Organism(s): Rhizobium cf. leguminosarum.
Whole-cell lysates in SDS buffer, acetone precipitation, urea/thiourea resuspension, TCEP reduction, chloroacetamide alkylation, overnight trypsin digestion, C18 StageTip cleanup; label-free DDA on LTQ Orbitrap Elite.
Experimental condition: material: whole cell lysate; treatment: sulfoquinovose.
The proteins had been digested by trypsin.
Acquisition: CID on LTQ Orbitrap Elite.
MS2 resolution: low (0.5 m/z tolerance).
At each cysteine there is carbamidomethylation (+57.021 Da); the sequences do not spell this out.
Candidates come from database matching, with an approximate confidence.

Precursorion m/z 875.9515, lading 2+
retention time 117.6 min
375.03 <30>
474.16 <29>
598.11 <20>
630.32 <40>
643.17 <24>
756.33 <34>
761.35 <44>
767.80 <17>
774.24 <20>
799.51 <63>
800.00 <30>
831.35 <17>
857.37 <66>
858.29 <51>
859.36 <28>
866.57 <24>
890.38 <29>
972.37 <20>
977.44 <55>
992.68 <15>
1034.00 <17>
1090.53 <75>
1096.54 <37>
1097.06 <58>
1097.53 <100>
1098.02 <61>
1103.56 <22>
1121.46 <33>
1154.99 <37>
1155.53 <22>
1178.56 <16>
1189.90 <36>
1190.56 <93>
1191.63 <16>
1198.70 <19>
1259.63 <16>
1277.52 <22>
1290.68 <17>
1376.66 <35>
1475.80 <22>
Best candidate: SEMLTVLSEMGVVVEK (very high)
Mods: none; Chemical formula: C75H131N17O26S2; Theoretical neutral mass: 1749.8893 Da; Share of listed intensity explained: 42%; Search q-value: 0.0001
Interpreted peaks: y(3) at 375.03, y(4) at 474.16, y(6) at 630.32, b(6)-18 at 643.17, b(7)-18 at 756.33, y(7) at 761.35, y(14)^2 at 767.80, b(7) at 774.24, y(8) at 890.38, b(9)-18 at 972.37, y(9) at 977.44, y(10) at 1090.53, b(10)-18 at 1103.56, b(10) at 1121.46, b(11) at 1178.56, b(12)-18 at 1259.63, b(12) at 1277.52, y(12) at 1290.68, b(13) at 1376.66, b(14) at 1475.80